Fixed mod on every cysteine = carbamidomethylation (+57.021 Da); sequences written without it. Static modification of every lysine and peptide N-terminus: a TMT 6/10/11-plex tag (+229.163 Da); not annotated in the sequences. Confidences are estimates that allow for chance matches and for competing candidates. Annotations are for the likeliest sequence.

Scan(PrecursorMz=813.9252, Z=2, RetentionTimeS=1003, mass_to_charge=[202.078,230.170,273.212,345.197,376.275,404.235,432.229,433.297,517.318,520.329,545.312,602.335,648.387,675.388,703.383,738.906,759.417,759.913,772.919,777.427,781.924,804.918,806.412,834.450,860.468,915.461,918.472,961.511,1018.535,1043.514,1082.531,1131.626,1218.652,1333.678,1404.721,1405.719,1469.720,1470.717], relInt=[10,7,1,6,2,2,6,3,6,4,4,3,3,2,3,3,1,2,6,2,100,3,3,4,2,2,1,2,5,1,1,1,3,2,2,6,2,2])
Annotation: y1 (376.275), y2 (433.297), y3 (520.329), y4 (648.387), y5 (777.427), y8 (1082.531), b1 (345.197), b2 (432.229), b3 (545.312), b4 (602.335), b5 (703.383), y5-H2O (759.417), y6-CH4SO (860.468), y7-CH4SO (961.511), y8-CH4SO (1018.535), y9-CH4SO (1131.626), y10-CH4SO (1218.652), b7-CH4SO (915.461), b8-CH4SO (1043.514), a2 (404.235), a3 (517.318), a5 (675.388), parent-CH4SO++ (781.924), parent-H2O++ (804.918), intact tag (230.170)
Matches:
#1 DSIGTM(ox)EQSGK [99%]
Elemental formula: C61[13C]8H117N15[15N]2O25S | Monoisotopic mass: 1625.8336 Da | Intensity explained: 80% | Backbone bonds with an ion: 10 of 10 | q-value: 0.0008

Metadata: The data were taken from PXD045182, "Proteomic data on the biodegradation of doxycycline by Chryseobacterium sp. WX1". Sampled organism(s): Chryseobacterium sp. P567. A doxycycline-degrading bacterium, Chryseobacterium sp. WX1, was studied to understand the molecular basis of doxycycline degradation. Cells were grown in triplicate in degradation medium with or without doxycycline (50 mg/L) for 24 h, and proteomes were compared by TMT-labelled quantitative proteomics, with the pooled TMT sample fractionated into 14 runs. The sample: strain: WX1; material: cells; time: 24 h; medium: doxycycline degradation medium. Enzymatic digestion was performed using trypsin. These are HCD spectra acquired on Orbitrap Exploris 480.